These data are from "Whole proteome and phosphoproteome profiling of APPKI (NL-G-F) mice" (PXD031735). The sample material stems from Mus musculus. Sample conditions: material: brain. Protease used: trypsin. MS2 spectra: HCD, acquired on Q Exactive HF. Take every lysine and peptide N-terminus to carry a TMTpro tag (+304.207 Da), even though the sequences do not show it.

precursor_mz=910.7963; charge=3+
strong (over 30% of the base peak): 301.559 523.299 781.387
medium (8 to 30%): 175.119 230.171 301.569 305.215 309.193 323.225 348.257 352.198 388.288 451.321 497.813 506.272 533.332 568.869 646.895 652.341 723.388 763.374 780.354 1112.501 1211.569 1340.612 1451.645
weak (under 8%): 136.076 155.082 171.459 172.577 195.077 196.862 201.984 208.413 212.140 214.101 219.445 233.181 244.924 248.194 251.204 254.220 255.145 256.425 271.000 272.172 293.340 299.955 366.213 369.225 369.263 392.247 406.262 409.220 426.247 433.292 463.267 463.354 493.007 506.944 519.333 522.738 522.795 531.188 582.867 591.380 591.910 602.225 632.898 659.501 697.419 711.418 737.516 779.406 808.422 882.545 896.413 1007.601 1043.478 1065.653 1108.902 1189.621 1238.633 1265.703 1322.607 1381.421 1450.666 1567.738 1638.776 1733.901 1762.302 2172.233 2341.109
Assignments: 155.08: int(PG); 175.12: y1; 255.15: y2-17; 272.17: y2; 305.22: tag ion; 352.20: y3-17; 369.23: y3; 369.26: b1^2+; 409.22: y4-17; 426.25: y4; 433.29: b2^2+; 497.81: b3^2+; 506.27: y5-17; 523.30: y5; 533.33: b4^2+; 582.87: b5^2+; 646.90: b6^2+; 652.34: y6; 711.42: b7^2+; 737.52: b1; 763.37: y7-18; 781.39: y7; 896.41: y8; 1043.48: y9; 1065.65: b4; 1112.50: y10-98; 1211.57: y11-98; 1340.61: y12-98; 1567.74: y14-98; 1638.78: y15-98
Top candidate: KQEAVQEVS[Phospho]FDEEPGPPR (99%)
Chemical formula: C104[13C]14H187N26[15N]4O41P
Monoisotopic mass: 2729.3559 Da
Explained intensity: 51%
Cleavages seen: 16 of 17
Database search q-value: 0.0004
From protein: Microtubule-associated serine/threonine-protein kinase 3 (Mast3, Q3U214)
Neutral mass: 2729.367 Da
Order not shown by the fragments: V8-S9